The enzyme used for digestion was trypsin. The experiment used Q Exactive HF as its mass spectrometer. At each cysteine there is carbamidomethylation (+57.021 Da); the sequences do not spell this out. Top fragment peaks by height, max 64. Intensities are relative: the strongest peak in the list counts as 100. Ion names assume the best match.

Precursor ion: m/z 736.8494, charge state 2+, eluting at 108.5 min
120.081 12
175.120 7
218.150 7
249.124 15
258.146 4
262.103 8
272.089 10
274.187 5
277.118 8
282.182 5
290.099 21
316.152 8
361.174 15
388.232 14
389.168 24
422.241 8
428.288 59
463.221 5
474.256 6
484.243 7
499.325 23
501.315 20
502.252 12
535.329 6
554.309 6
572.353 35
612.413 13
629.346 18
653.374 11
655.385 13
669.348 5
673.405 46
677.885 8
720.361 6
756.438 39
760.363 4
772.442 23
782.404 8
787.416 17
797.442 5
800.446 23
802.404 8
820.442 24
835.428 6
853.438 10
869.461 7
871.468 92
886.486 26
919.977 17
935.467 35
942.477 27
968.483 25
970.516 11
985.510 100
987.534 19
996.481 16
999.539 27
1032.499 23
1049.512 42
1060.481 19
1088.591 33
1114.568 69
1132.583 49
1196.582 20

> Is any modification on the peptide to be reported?
Yes, this peptide has oxidation on M6.

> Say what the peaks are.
{"175.120": "y1", "274.187": "y2", "388.232": "y3", "501.315": "y4", "572.353": "y5", "673.405": "y6", "820.442": "y7", "935.467": "y8", "1049.512": "y9", "1196.582": "y10", "277.118": "b2", "655.385": "y6-H2O", "756.438": "y7-CH4SO", "871.468": "y8-CH4SO", "985.510": "y9-CH4SO", "1132.583": "y10-CH4SO", "249.124": "a2", "120.081": "immonium F"}

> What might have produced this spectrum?
EFFNDM(+15.99)TALNVR
Estimated probability: 0.99

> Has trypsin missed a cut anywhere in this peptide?
The peptide contains none.

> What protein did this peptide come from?
cysteine--tRNA ligase (BN1205_007880, A0A0F7VBM0, Toxoplasma gondii), residues 341 to 352; number of other genes with the same peptide: 1.

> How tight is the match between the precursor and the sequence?
The computed m/z is 736.8456; the error is therefore +5.2 ppm.

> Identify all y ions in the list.
y1, y2, y3, y4, y5, y6, y7, y8, y9 and y10.